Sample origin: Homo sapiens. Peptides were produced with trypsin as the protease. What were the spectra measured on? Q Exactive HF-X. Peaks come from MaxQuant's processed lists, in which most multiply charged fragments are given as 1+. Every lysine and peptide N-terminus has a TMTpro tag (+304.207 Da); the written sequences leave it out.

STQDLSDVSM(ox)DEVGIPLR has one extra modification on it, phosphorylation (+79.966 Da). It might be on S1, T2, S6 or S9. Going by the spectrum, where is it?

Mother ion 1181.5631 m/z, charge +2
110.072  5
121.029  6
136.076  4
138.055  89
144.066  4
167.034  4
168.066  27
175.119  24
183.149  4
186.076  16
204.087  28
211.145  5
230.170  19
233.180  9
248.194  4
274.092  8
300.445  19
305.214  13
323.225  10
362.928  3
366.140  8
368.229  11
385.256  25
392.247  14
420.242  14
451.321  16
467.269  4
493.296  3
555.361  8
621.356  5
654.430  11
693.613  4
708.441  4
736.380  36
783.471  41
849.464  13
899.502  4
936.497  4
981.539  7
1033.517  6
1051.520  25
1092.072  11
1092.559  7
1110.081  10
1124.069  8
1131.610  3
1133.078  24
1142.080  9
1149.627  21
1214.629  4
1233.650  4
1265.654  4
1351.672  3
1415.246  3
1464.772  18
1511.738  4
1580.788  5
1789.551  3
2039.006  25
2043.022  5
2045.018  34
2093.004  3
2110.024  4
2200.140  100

Take b6 at 936.497 and b7 at 1051.520: this evidence fits S9 and not S6. Placement on S9 fits b4 at 736.380, b5 at 849.464 and b7 at 1051.520; placement on T2 does not. Putting the modification on S9 matches b1 at 392.247, b4 at 736.380 and b7 at 1051.520; putting it on S1 does not. The modification is assigned to S9: STQDLSDVS(ph)M(ox)DEVGIPLR.

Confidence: almost certain, 99%
Fragment matches: 783.471 is y7, 736.380 is b4, 1051.520 is b7, 385.256 is y3, 175.119 is y1, 392.247 is b1, 305.214 is cleaved tag, 849.464 is b5, 654.430 is y6, 368.229 is y3-NH3, 555.361 is y5, 981.539 is y9-CH4SO, 1033.517 is b7-H2O, 621.356 is b3, 936.497 is b6, 493.296 is b2